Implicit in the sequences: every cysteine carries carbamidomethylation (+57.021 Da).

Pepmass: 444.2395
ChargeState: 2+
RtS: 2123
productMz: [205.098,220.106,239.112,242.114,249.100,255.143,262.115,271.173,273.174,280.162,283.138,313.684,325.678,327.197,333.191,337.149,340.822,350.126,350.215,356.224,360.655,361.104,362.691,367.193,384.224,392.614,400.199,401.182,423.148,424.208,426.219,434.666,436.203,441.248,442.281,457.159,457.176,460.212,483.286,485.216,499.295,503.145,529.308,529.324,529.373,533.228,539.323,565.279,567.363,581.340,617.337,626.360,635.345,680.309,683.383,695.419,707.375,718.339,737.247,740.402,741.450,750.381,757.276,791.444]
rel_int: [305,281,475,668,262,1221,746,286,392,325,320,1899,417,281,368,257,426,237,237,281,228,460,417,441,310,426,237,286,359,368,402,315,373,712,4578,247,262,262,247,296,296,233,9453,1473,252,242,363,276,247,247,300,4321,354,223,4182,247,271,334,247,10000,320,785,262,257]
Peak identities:
mz,ion
205.10,b2
242.11,internal GPS
255.14,y2-NH3
262.12,b3
313.68,y6(2+)
333.19,y7-H2O(2+)
442.28,y4
485.22,b6-H2O
529.31,y5
626.36,y6
683.38,y7
740.40,y8
Peptide candidates: {"FGGPSGLPR": "99%"}
Calculated mass: 886.4661 Da
Precursor error: -1.9 ppm
Explained intensity: 68%
Cleavages seen: 5 of 8
Neutral mass: 886.464 Da
Peptide ends: one end was not made by the enzyme

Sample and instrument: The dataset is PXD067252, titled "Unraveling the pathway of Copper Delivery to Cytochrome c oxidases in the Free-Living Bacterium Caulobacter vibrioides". organism=Caulobacter vibrioides NA1000. The sample: strain: NA1000; material: whole cells. Digest: trypsin. MS/MS acquired on timsTOF Pro.